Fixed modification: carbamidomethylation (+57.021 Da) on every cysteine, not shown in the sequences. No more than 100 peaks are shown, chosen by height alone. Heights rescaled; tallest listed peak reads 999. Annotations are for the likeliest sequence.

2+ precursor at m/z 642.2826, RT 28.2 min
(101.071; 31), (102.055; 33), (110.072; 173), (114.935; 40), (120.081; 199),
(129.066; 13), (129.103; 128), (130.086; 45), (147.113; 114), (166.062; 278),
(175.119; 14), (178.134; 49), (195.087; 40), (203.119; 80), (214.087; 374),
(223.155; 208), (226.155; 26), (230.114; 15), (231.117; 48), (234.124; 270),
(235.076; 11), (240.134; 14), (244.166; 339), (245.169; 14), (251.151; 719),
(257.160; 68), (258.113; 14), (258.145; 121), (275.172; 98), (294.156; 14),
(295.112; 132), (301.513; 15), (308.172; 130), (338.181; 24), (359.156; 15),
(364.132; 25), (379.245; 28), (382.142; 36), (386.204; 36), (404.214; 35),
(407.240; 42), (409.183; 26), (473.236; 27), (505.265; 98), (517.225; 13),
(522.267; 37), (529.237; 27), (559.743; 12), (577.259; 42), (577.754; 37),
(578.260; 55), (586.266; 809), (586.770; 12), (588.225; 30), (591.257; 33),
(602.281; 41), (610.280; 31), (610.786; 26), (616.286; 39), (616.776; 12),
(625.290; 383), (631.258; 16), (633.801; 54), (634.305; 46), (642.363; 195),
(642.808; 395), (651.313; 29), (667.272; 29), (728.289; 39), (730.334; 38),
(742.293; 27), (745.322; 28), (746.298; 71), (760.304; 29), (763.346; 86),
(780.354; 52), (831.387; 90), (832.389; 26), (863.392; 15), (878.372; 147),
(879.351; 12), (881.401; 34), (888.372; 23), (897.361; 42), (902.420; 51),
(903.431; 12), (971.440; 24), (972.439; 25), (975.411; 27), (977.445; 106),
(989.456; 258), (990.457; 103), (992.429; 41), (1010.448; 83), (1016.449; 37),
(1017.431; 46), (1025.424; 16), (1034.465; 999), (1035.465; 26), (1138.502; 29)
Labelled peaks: 147.113 (y1), 244.166 (y2), 473.236 (y4), 602.281 (y5), 730.334 (y6), 831.387 (y7), 902.420 (y8), 989.456 (y9), 295.112 (b2), 382.142 (b3), 129.103 (y1-H2O), 130.086 (y1-NH3), 226.155 (y2-H2O), 971.440 (y9-H2O), 559.743 (y10-H2O 2+), 364.132 (b3-H2O), 610.280 (precursor-CH4SO 2+), 101.071 (imm Q), 102.055 (imm E), 120.081 (imm F), 245.169 (y2 isotope), 610.786 (precursor-CH4SO 2+ isotope), 832.389 (y7 isotope), 903.431 (y8 isotope), 972.439 (y9-H2O isotope), 990.457 (y9 isotope)
Matches:
  FM(ox)SATQENDPK 99%
Mods: oxidation on M2 | Elemental formula: C53H82N14O21S | Error: +0.5 ppm | Share of listed intensity explained: 20% | Cleavages seen: 8 of 10 | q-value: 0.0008 | Measured neutral mass: 1282.551 Da

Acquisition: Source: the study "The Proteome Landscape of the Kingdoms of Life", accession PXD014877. Sample details: organism: Gallus gallus; fraction: high-pH fraction 7. Protease: trypsin. These are HCD spectra acquired on Q Exactive.